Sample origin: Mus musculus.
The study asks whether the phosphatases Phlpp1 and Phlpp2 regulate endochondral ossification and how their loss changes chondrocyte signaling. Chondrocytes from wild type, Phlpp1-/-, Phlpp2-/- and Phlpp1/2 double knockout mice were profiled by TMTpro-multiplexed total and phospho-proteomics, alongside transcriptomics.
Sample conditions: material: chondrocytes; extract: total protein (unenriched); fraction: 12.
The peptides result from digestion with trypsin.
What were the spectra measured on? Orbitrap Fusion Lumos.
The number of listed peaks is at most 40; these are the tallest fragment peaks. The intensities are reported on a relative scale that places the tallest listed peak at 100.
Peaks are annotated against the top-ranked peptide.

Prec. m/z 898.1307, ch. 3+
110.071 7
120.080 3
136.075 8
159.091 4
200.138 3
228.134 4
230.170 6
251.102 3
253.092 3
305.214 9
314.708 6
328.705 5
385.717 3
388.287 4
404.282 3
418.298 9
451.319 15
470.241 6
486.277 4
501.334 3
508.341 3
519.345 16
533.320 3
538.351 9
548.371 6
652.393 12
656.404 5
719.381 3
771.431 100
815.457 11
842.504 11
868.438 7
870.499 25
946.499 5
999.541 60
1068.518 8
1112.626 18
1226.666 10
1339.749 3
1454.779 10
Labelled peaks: y1 = 451.319, y2 = 538.351, y3 = 652.393, y4 = 815.457, y5 = 946.499, b1 = 418.298, b2 = 519.345, b3 = 656.404, b3++ = 328.705, b4 = 771.431, b5 = 870.499, b6 = 999.541, b7 = 1112.626, b8 = 1226.666, b9 = 1339.749, b10 = 1454.779, b2-H2O = 501.334, b10-NH3++ = 719.381, a5 = 842.504, int LN-CO = 200.138, int LN = 228.134, int HD = 253.092, Imm-H = 110.071, Imm-Y = 136.075, cleaved tag = 305.214
Assignment: (tmtpro)-LTHDVELNLDYEMYNSK(tmtpro) - 0.99
PTMs: a TMTpro tag on the N-terminus and a TMTpro tag on K17
Formula: C107[13C]14H188N24[15N]4O38S
Calculated mass: 2691.3711 Da
Precursor error: -0.3 ppm
Backbone bonds with an ion: 15 of 16
Observed mass: 2691.370 Da